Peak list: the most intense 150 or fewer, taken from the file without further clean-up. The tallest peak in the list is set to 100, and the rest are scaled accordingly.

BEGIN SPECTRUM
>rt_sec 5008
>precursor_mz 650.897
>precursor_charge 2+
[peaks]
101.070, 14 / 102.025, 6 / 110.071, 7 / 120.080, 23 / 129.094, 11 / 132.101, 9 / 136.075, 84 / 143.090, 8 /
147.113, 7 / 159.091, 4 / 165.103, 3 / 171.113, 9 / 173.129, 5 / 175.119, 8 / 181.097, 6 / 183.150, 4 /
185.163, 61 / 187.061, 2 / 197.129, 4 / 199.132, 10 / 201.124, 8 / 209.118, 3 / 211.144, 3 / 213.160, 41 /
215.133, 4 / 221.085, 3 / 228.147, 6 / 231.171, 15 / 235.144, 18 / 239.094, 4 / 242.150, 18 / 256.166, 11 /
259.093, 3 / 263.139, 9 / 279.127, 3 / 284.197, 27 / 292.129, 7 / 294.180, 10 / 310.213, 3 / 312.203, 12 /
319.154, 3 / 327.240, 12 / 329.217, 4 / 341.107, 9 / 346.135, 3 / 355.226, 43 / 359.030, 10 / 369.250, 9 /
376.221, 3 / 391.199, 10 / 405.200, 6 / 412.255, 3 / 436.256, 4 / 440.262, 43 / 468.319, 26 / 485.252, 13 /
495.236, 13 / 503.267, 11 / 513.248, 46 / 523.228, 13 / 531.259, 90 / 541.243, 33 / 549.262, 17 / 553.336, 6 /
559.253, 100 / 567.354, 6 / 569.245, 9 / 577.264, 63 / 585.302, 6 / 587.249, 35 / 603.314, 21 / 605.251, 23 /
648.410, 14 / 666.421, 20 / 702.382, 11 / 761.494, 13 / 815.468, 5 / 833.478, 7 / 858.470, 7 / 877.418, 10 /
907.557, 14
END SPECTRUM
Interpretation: IVAALPTIQYVL (confidence 99%)
Molecular formula: C63H105N13O16 | Monoisotopic mass: 1299.7802 Da | Bond coverage: 7 of 11 | Measured neutral mass: 1299.779 Da | Peptide ends: one end was not made by the enzyme | Stretches of unproven order: I1-V2, A4-L5, P6-T7, I8-Q9
Assignments: 101.070 -> imm(Q) | 132.101 -> y1 | 136.075 -> imm(Y) | 185.163 -> a2 | 213.160 -> b2 | 231.171 -> y2 | 242.150 -> int. VAA | 256.166 -> int. AAL | 284.197 -> b3 | 376.221 -> y3-H2O | 391.199 -> int. QYV | 468.319 -> b5 | 603.314 -> int. PTIQY | 648.410 -> b7-H2O | 666.421 -> b7 | 702.382 -> int. PTIQYV | 761.494 -> b8-H2O | 815.468 -> y7-H2O | 833.478 -> y7 | 907.557 -> b9

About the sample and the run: Enzymatic digestion was performed using trypsin.